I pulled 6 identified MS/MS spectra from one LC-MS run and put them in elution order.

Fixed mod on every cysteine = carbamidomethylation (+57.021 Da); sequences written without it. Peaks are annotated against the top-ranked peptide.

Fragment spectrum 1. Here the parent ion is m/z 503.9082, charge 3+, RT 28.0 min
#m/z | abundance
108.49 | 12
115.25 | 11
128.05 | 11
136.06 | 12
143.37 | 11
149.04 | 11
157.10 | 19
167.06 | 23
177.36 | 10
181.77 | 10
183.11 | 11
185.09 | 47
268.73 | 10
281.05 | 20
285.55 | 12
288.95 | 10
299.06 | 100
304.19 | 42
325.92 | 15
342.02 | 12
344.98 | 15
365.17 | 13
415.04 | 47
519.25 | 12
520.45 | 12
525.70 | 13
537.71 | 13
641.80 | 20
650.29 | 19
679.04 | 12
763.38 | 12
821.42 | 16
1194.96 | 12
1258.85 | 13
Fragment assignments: 183.11 (a2), 365.17 (b7-H2O^2), 519.25 (y4), 641.80 (y11-NH3^2), 650.29 (y5), 763.38 (y6)
Possible identities:
- (-17.03)-QVLGNDHLMSQER, probability 90%
Elemental formula: C62H100N20O22S; Calculated mass: 1508.7042 Da; Bond coverage: 3 of 12; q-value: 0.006

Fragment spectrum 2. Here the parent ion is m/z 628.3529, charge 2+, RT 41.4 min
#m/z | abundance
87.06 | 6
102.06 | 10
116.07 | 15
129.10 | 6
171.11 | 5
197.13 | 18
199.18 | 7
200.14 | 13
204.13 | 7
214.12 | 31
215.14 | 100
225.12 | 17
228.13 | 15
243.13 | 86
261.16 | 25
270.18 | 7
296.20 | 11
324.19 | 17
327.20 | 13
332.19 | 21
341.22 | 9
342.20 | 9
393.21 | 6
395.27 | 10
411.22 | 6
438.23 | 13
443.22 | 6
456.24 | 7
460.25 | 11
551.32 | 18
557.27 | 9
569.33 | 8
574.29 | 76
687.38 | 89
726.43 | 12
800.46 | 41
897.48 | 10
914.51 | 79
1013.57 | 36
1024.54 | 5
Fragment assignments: 87.06 (immonium N), 102.06 (a1), 129.10 (y1-H2O), 200.14 (internal-NL-CO), 204.13 (y2), 214.12 (internal-VN), 215.14 (a2), 225.12 (b2-H2O), 228.13 (internal-NL), 243.13 (b2), 261.16 (y3), 324.19 (b3-H2O), 327.20 (internal-LVN), 332.19 (y4), 341.22 (internal-NLI), 342.20 (b3), 438.23 (b4-H2O), 443.22 (y5-NH3), 456.24 (b4), 460.25 (y5), 551.32 (b5-H2O), 557.27 (y6-NH3), 569.33 (b5), 574.29 (y6), 687.38 (y7), 800.46 (y8), 897.48 (y9-NH3), 914.51 (y9), 1013.57 (y10)
Possible identities:
- ELVNLINQAGGK, probability 99%
Elemental formula: C54H94N16O18; Calculated mass: 1254.6932 Da; Bond coverage: 9 of 11; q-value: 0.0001

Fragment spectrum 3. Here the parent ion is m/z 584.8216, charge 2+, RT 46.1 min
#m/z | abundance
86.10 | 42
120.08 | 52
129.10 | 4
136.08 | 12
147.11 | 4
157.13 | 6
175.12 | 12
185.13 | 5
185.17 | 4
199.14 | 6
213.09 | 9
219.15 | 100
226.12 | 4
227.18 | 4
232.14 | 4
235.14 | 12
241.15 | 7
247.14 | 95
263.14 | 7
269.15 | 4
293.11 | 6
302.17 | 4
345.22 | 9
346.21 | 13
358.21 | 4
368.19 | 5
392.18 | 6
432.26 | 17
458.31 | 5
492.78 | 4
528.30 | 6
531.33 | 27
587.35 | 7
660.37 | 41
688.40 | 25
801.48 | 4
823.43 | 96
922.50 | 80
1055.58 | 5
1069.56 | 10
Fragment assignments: 86.10 (immonium L/I), 120.08 (immonium F), 136.08 (immonium Y), 175.12 (y1), 219.15 (a2), 235.14 (internal-VY-CO), 247.14 (b2), 263.14 (internal-VY), 293.11 (internal-YE), 345.22 (y3), 346.21 (b3), 392.18 (internal-VYE), 432.26 (y4), 531.33 (y5), 660.37 (y6), 823.43 (y7), 922.50 (y8), 1069.56 (y9)
Possible identities:
- VFVYEVSGLR, probability 99%
Elemental formula: C55H85N13O15; Calculated mass: 1167.6288 Da; Bond coverage: 8 of 9; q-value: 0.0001

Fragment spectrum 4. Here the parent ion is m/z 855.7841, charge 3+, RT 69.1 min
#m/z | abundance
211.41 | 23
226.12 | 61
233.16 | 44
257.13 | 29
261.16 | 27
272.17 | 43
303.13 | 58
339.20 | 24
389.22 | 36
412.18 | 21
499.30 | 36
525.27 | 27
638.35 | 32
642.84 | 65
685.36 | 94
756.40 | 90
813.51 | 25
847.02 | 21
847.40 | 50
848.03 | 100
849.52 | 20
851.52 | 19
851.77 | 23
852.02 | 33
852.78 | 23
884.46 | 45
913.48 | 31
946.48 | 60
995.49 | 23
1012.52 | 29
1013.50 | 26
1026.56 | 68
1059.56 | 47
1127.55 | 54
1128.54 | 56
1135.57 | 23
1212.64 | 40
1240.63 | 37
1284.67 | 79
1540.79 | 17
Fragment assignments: 226.12 (internal-QP), 233.16 (a2), 261.16 (b2), 272.17 (y2), 339.20 (internal-IQP), 389.22 (b3), 412.18 (internal-PQGE), 499.30 (y4), 525.27 (internal-PQGEL), 638.35 (internal-PQGELI), 685.36 (y6), 756.40 (y7), 884.46 (y8), 913.48 (b8), 995.49 (y9-NH3), 1012.52 (y9), 1026.56 (b9), 1127.55 (y10), 1128.54 (y10+i), 1212.64 (b10), 1240.63 (y11)
Possible identities:
- FIQPQGELIWLLDQQAGENLRP, probability 99%
Elemental formula: C117H181N31O34; Calculated mass: 2564.3387 Da; Bond coverage: 13 of 21; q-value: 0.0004

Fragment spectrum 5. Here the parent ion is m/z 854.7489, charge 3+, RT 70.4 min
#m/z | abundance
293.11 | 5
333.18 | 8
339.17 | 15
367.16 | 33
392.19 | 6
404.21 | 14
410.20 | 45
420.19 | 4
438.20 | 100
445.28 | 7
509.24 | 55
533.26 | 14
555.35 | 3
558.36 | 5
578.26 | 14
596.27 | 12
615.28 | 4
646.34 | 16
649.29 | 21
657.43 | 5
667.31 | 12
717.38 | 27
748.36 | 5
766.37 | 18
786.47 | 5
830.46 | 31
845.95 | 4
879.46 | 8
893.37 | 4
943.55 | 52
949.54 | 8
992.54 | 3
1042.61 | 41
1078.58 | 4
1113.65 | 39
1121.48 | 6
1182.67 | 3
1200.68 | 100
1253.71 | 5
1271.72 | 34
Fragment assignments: 445.28 (y4), 558.36 (y5), 657.43 (y6), 786.47 (y7), 949.54 (y8), 1078.58 (y9)
Possible identities:
- TVPEM(+15.99)LQYDLDYEYEVIANLK, probability 90%
Elemental formula: C116H176N24O39S; Calculated mass: 2561.2247 Da; Bond coverage: 6 of 20; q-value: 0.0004

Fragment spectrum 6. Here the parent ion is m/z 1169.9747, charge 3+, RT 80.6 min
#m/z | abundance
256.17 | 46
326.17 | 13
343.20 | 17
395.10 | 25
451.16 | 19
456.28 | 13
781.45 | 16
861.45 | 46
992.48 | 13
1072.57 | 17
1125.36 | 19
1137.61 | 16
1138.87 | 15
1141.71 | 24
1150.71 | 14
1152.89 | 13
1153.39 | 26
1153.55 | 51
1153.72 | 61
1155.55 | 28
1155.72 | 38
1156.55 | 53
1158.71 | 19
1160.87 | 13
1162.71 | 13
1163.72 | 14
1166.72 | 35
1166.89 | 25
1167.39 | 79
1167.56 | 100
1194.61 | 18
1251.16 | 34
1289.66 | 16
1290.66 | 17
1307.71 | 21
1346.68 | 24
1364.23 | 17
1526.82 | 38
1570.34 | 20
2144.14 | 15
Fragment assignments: 256.17 (b3), 326.17 (internal-PEV), 456.28 (b5), 781.45 (b8), 1072.57 (y19^2), 1194.61 (y21^2), 1251.16 (y22^2), 1307.71 (y23^2), 1364.23 (y24^2), 1526.82 (y27^2), 1570.34 (y28^2), 2144.14 (y19)
Possible identities:
- ALAISPEVLILDEPFGALDAITKEELQEELLK, probability 90%
Elemental formula: C160H263N35O52; Calculated mass: 3506.9011 Da; Bond coverage: 8 of 31; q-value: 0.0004

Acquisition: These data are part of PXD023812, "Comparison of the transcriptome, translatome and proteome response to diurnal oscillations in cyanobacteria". Species of origin: Synechocystis sp. PCC 6803 substr. GT-I. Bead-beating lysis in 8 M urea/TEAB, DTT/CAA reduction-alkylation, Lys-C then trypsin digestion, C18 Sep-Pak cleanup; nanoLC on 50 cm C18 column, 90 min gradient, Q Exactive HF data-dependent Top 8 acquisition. Peptides were produced with trypsin as the protease. The instrument in this experiment was Q Exactive HF; ions were fragmented by HCD.